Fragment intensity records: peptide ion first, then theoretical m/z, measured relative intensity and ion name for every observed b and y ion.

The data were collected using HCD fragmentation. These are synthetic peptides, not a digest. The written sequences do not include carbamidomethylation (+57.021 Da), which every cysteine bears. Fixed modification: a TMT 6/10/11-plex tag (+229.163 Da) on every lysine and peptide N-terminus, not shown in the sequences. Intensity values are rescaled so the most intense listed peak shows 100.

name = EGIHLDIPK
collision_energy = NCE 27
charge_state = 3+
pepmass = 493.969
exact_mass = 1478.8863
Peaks
- 237.1679 : 8 "y2++"
- 293.7099 : 1 "y3++"
- 333.6923 : 34 "b4++"
- 376.2757 : 4 "y1"
- 390.2343 : 9 "b5++"
- 447.7478 : 100 "b6++"
- 473.3285 : 66 "y2"
- 476.2949 : 2 "y6++"
- 504.2898 : 22 "b7++"
- 529.3184 : 8 "b3"
- 586.4125 : 5 "y3"
- 666.3773 : 4 "b4"
- 701.4395 : 6 "y4"
- 814.5236 : 2 "y5"
- 894.4882 : 1 "b6"

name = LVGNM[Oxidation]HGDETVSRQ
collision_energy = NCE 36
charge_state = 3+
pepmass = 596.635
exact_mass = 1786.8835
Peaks
- 147.0764 : 9 "y1"
- 303.1775 : 4 "y2"
- 343.2543 : 18 "b1"
- 390.2096 : 11 "y3"
- 442.3227 : 18 "b2"
- 449.2443 : 11 "b6++"
- 477.7551 : 13 "b7++"
- 489.2780 : 16 "y4"
- 499.3441 : 20 "b3"
- 514.7414 : 53 "y9++"
- 535.2686 : 20 "b8++"
- 588.2591 : 2 "y10++"
- 590.3256 : 33 "y5"
- 599.7899 : 9 "b9++"
- 613.3871 : 98 "b4"
- 650.3137 : 4 "b10++"
- 719.3682 : 40 "y6"
- 723.3255 : 2 "y13++"
- 760.4225 : 29 "b5"
- 834.3952 : 29 "y7"
- 891.4166 : 100 "y8"
- 1028.4756 : 13 "y9"

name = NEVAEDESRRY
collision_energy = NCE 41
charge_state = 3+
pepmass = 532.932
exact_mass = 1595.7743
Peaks
- 182.0812 : 2 "y1"
- 291.1613 : 22 "y4++"
- 338.1823 : 8 "y2"
- 344.2131 : 24 "b1"
- 355.6826 : 24 "y5++"
- 413.1961 : 9 "y6++"
- 473.2557 : 100 "b2"
- 477.7174 : 1 "y7++"
- 513.2360 : 4 "y8++"
- 562.7702 : 7 "y9++"
- 572.3242 : 42 "b3"
- 581.3154 : 2 "y4"
- 627.2914 : 4 "y10++"
- 630.3069 : 5 "b9++"
- 643.3613 : 26 "b4"
- 710.3580 : 4 "y5"
- 772.4039 : 8 "b5"
- 825.3849 : 1 "y6"
- 887.4308 : 16 "b6"
- 954.4276 : 2 "y7"
- 1016.4734 : 2 "b7"
- 1025.4647 : 2 "y8"

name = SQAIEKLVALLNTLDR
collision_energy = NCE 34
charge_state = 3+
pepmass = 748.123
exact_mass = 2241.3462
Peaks
- 175.1190 : 100 "y1"
- 290.1459 : 4 "y2"
- 317.2022 : 20 "b1"
- 445.2608 : 12 "b2"
- 504.2776 : 8 "y4"
- 516.2979 : 20 "b3"
- 558.3448 : 51 "b6++"
- 614.8869 : 71 "b7++"
- 618.3206 : 14 "y5"
- 629.3820 : 14 "b4"
- 664.4211 : 75 "b8++"
- 699.9397 : 65 "b9++"
- 731.4046 : 22 "y6"
- 742.9717 : 35 "y11++"
- 756.4817 : 67 "b10++"
- 758.4246 : 24 "b5"
- 807.4930 : 18 "y12++"
- 813.0237 : 31 "b11++"
- 844.4887 : 25 "y7"
- 864.0350 : 12 "y13++"
- 870.0452 : 25 "b12++"
- 899.5536 : 20 "y14++"
- 915.5258 : 57 "y8"
- 920.5690 : 18 "b13++"
- 963.5829 : 20 "y15++"
- 977.1111 : 4 "b14++"
- 1014.5942 : 35 "y9"
- 1034.6245 : 65 "b15++"
- 1127.6783 : 24 "y10"
- 1327.8350 : 6 "b8"
- 1398.8721 : 4 "b9"

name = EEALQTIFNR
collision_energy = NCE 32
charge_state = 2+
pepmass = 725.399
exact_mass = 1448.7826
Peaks
- 175.1190 : 47 "y1"
- 359.2128 : 58 "b1"
- 436.2303 : 20 "y3"
- 488.2554 : 69 "b2"
- 559.2925 : 65 "b3"
- 650.3621 : 22 "y5"
- 672.3766 : 58 "b4"
- 778.4206 : 39 "y6"
- 800.4351 : 84 "b5"
- 891.5047 : 72 "y7"
- 901.4828 : 100 "b6"
- 962.5418 : 75 "y8"
- 1014.5669 : 67 "b7"
- 1091.5844 : 82 "y9"
- 1161.6353 : 29 "b8"
- 1275.6782 : 48 "b9"

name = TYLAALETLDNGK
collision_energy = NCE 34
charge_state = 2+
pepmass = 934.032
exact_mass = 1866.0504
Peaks
- 331.2179 : 74 "b1"
- 376.2757 : 29 "y1"
- 433.2972 : 56 "y2"
- 494.2812 : 100 "b2"
- 547.3401 : 87 "y3"
- 607.3653 : 94 "b3"
- 662.3671 : 34 "y4"
- 678.4024 : 99 "b4"
- 749.4395 : 87 "b5"
- 775.4511 : 19 "y5"
- 862.5236 : 37 "b6"
- 876.4988 : 34 "y6"
- 991.5662 : 34 "b7"
- 1005.5414 : 26 "y7"
- 1092.6139 : 14 "b8"
- 1118.6255 : 23 "y8"
- 1189.6626 : 26 "y9"
- 1205.6979 : 3 "b9"
- 1260.6997 : 24 "y10"
- 1320.7249 : 15 "b10"
- 1373.7838 : 10 "y11"
- 1434.7678 : 3 "b11"
- 1491.7892 : 2 "b12"
- 1536.8470 : 6 "y12"

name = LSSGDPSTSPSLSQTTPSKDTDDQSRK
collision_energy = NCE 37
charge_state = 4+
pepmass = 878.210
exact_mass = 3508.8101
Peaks
- 343.2543 : 8 "b1"
- 374.2374 : 16 "y4++"
- 376.2757 : 9 "y1"
- 430.2863 : 5 "b2"
- 431.7508 : 13 "y5++"
- 517.3184 : 4 "b3"
- 539.7881 : 11 "y7++"
- 574.3398 : 6 "b4"
- 578.9844 : 3 "y11+++"
- 597.3016 : 1 "y8++"
- 612.6669 : 2 "y12+++"
- 619.4089 : 1 "y3"
- 646.3495 : 2 "y13+++"
- 689.3668 : 100 "b5"
- 718.0464 : 3 "y15+++"
- 747.4675 : 12 "y4"
- 755.7411 : 1 "y16+++"
- 786.4195 : 2 "b6"
- 817.1027 : 7 "y18+++"
- 819.4466 : 2 "y10++"
- 846.1133 : 2 "y19+++"
- 862.4944 : 9 "y5"
- 867.9730 : 22 "y11++"
- 873.4515 : 13 "b7"
- 918.4968 : 7 "y12++"
- 941.1575 : 2 "y22+++"
- 969.0206 : 9 "y13++"
- 974.4992 : 8 "b8"
- 977.5214 : 1 "y6"
- 998.5070 : 1 "y24+++"
- 1033.0499 : 4 "y14++"
- 1045.5211 : 2 "b26+++"
- 1061.5312 : 15 "b9"
- 1076.5659 : 12 "y15++"
- 1078.5690 : 7 "y7"
- 1133.1080 : 2 "y16++"
- 1176.6240 : 4 "y17++"
- 1193.5959 : 2 "y8"
- 1216.6315 : 4 "b20++"
- 1225.1504 : 6 "y18++"
- 1245.6160 : 2 "b11"
- 1268.6664 : 2 "y19++"
- 1734.9386 : 2 "y11"

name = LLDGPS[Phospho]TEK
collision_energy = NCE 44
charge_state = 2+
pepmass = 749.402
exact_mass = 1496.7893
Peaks
- 343.2543 : 100 "b1"
- 376.2757 : 51 "y1"
- 456.3383 : 27 "b2"
- 505.3183 : 14 "y2"
- 571.3653 : 89 "b3"
- 606.3660 : 22 "y3"
- 628.3867 : 15 "b4"

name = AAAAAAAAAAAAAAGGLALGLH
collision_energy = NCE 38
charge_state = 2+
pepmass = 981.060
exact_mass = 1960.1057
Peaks
- 156.0768 : 100 "y1"
- 269.1608 : 10 "y2"
- 326.1823 : 18 "y3"
- 372.2444 : 8 "b2"
- 439.2664 : 7 "y4"
- 443.2816 : 10 "b3"
- 510.3035 : 7 "y5"
- 514.3187 : 17 "b4"
- 585.3558 : 20 "b5"
- 656.3929 : 17 "b6"
- 727.4300 : 23 "b7"
- 798.4671 : 23 "b8"
- 808.4676 : 6 "y9"
- 869.5042 : 17 "b9"
- 940.5413 : 15 "b10"
- 1011.5784 : 14 "b11"

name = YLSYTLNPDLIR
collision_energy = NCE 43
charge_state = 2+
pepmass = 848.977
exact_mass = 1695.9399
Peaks
- 175.1190 : 64 "y1"
- 288.2030 : 9 "y2"
- 393.2336 : 72 "b1"
- 401.2871 : 100 "y3"
- 506.3176 : 33 "b2"
- 516.3140 : 5 "y4"
- 593.3496 : 37 "b3"
- 613.3668 : 23 "y5"
- 727.4097 : 12 "y6"
- 756.4130 : 23 "b4"
- 840.4938 : 13 "y7"
- 857.4606 : 43 "b5"
- 941.5414 : 8 "y8"
- 970.5447 : 13 "b6"
- 1084.5876 : 13 "b7"
- 1191.6368 : 16 "y10"
- 1304.7208 : 12 "y11"

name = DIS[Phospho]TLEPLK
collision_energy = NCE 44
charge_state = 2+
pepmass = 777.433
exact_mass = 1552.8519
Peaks
- 345.1971 : 100 "b1"
- 376.2757 : 77 "y1"
- 458.2812 : 19 "b2"
- 489.3598 : 10 "y2"
- 586.4125 : 69 "y3"
- 715.4551 : 9 "y4"

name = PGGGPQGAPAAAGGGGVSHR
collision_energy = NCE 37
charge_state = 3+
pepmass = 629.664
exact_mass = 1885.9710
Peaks
- 175.1190 : 13 "y1"
- 312.1779 : 4 "y2"
- 335.1750 : 2 "y7++"
- 363.6857 : 6 "y8++"
- 384.2444 : 2 "b2"
- 399.2099 : 12 "y3"
- 434.7228 : 5 "y10++"
- 441.2659 : 6 "b3"
- 470.2414 : 4 "y11++"
- 498.2783 : 52 "y4"
- 518.7678 : 28 "y12++"
- 555.2997 : 5 "y5"
- 595.3401 : 1 "b5"
- 612.3212 : 7 "y6"
- 669.3427 : 19 "y7"
- 723.3987 : 12 "b6"
- 726.3641 : 75 "y8"
- 780.4202 : 50 "b7"
- 797.4012 : 52 "y9"
- 851.4573 : 100 "b8"
- 868.4384 : 41 "y10"
- 939.4755 : 23 "y11"
- 1036.5283 : 71 "y12"
- 1090.5842 : 3 "b11"
- 1161.6213 : 2 "b12"
- 1164.5868 : 4 "y14"

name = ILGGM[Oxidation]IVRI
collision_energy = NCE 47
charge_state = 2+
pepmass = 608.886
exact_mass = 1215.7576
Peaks
- 132.1019 : 4 "y1"
- 288.2030 : 11 "y2"
- 343.2543 : 89 "b1"
- 387.2714 : 23 "y3"
- 456.3383 : 38 "b2"
- 500.3555 : 17 "y4"
- 513.3598 : 24 "b3"
- 570.3813 : 100 "b4"
- 717.4167 : 23 "b5"
- 830.5007 : 3 "b6"